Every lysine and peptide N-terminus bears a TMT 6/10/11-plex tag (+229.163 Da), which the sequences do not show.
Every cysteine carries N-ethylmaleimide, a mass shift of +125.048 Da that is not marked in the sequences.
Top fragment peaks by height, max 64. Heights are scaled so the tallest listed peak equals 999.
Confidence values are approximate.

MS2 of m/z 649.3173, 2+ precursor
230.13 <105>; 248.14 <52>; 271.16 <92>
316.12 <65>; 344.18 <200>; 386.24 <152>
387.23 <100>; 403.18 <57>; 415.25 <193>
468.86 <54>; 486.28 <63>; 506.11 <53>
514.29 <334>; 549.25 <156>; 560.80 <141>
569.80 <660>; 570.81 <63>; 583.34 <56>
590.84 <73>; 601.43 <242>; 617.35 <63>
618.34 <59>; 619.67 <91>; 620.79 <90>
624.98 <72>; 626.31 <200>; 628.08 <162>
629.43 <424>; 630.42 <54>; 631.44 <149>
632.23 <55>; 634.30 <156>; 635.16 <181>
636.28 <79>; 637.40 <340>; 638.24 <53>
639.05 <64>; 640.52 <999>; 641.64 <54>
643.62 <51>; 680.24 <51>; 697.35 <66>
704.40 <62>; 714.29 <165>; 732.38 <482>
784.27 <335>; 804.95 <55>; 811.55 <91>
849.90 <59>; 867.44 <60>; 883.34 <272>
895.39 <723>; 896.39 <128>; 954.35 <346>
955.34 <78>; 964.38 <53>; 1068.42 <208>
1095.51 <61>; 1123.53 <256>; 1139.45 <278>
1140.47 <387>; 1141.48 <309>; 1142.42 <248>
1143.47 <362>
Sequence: NAVSMYCR
Confidence: very strong
Modifications: only the fixed ones
Error: +3.3 ppm
Backbone bonds with an ion: 7 of 7
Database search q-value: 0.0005
Protein match: Protein FAM91A1 (Fam91a1, Q3UVG3)
Organism: Mus musculus
Precursor neutral mass: 1296.620 Da
Peak annotations:
403.18 → y2
697.35 → y4
784.27 → y5
883.34 → y6
954.35 → y7
344.18 → b1
415.25 → b2
514.29 → b3
601.43 → b4
732.38 → b5
895.39 → b6
1123.53 → b7
549.25 → y3-NH3
680.24 → y4-NH3
583.34 → b4-H2O
714.29 → b5-H2O
316.12 → a1
486.28 → a3
704.40 → a5
867.44 → a6
1095.51 → a7
640.52 → prec-H2O++
896.39 → b6 isotope
955.34 → y7 isotope

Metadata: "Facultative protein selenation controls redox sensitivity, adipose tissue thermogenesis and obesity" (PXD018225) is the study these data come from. This one is from Mus musculus. Digested with trypsin. Instrument = LTQ Orbitrap Velos; fragmentation = CID. Low-resolution MS/MS; allow 0.5 m/z on fragment masses.